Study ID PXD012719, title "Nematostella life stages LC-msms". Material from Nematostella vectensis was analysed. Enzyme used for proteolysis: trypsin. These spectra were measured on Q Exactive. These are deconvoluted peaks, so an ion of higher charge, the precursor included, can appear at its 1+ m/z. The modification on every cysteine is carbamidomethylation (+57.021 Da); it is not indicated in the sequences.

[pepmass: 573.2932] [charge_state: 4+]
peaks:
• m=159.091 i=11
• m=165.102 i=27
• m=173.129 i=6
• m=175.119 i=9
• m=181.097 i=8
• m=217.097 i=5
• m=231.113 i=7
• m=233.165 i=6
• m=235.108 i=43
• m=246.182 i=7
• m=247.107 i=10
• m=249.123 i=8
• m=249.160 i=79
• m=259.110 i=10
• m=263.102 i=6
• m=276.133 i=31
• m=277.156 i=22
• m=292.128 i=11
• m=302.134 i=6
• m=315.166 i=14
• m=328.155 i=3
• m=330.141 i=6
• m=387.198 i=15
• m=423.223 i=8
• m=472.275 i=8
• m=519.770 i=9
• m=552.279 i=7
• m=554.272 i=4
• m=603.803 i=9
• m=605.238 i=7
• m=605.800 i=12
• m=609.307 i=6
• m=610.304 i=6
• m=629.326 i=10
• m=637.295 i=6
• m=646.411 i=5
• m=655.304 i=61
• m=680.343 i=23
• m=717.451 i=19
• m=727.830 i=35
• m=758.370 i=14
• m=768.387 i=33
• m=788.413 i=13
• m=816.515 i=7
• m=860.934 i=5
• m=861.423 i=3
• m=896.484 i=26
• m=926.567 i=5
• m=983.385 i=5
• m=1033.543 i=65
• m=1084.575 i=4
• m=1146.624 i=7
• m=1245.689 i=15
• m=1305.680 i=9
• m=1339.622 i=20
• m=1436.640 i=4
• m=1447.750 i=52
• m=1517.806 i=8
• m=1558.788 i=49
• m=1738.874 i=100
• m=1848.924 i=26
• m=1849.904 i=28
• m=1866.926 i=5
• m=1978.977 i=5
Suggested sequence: YIFQYQSDVIHKIPNEAN[-17.0265]K [65%] / YIFQYQSDVIHKIPN[-17.0265]EANK [10%]
The doubt is over which residue is modified.
Precursor neutral mass: 2289.144 Da
Ion assignments for the leading candidate: {"y3": 315.166, "y6": 655.304, "y6(2+)": 328.155, "y7": 768.387, "y8": 896.484, "y9": 1033.543, "y10": 1146.624, "y11": 1245.689, "y13": 1447.750, "y14(2+)": 788.413, "y15": 1738.874, "y16": 1866.926, "b2": 277.156, "b4": 552.279, "y6-18": 637.295, "y14-17": 1558.788, "y15-18(2+)": 860.934, "y15-17(2+)": 861.423, "y16-18": 1848.924, "y16-17": 1849.904, "a2": 249.160, "internal-FQ": 276.133, "internal-QY": 292.128, "internal-SDV": 302.134}